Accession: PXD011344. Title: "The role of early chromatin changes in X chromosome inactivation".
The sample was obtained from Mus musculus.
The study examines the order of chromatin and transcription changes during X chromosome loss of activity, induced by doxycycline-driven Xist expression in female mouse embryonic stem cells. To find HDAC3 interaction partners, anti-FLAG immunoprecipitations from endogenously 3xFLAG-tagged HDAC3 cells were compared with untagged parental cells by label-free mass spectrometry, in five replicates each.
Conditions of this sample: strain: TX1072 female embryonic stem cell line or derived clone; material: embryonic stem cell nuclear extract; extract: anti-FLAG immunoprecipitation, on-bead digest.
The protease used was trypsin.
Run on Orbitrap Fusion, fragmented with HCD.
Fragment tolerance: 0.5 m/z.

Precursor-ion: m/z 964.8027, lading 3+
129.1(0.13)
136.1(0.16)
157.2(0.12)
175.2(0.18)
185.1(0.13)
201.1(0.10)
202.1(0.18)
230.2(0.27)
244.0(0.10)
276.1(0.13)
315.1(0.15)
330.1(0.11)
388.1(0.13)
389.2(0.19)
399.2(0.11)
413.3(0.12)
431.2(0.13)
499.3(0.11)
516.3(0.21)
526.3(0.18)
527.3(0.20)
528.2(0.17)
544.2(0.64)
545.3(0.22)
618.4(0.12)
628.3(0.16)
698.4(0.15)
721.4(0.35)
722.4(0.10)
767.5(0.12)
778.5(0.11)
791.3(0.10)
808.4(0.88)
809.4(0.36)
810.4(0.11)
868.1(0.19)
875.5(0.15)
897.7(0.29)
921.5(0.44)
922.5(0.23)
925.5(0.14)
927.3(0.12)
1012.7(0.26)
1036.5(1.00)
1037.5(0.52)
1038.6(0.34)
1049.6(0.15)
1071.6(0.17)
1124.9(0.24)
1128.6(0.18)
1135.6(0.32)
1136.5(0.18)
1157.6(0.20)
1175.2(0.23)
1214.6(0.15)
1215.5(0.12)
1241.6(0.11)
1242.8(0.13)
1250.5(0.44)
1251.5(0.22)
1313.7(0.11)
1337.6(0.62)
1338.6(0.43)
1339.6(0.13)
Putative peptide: TQSNLPTSLEGLSNLSDVDLSCNDLTR
Est. probability: 0.99
Mods: none; Elemental formula: C118H198N34O48S; Calculated mass: 2891.3818 Da; Mass error: +1.5 ppm; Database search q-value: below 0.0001; Protein: Protein flightless-1 homolog (Flii, Q9JJ28); Protein positions: 211-237; Observed mass: 2891.386 Da; Stretches of unproven order: T1-Q2, S3-N4, P6-E10, S13-L15, N23-D24
Fragment ions:
ion	m/z
y1 +R	175.2
y2 +T	276.1
y3 +L	389.2
y5 +ND	618.4
y6 +C	721.4
y7 +S	808.4
y8 +L	921.5
y9 +D	1036.5
y10 +V	1135.6
y11 +D	1250.5
y12 +S	1337.6
y22(2+)	1175.2
b2 +TQ	230.2
b4 +SN	431.2
b5 +L	544.2
b10	1071.6
b11 +G	1128.6
b12 +L	1241.6
b15(2+) +SNL	778.5
y1-H2O	157.2
b4-H2O	413.3
b5-H2O	526.3
b5-NH3	527.3
b9-NH3	925.5
a2	202.1
a5	516.3
b5+i	545.3
y6+i	722.4
y7+i	809.4
y8+i	922.5
y9+i	1037.5
y10+i	1136.5
y11+i	1251.5
y12+i	1338.6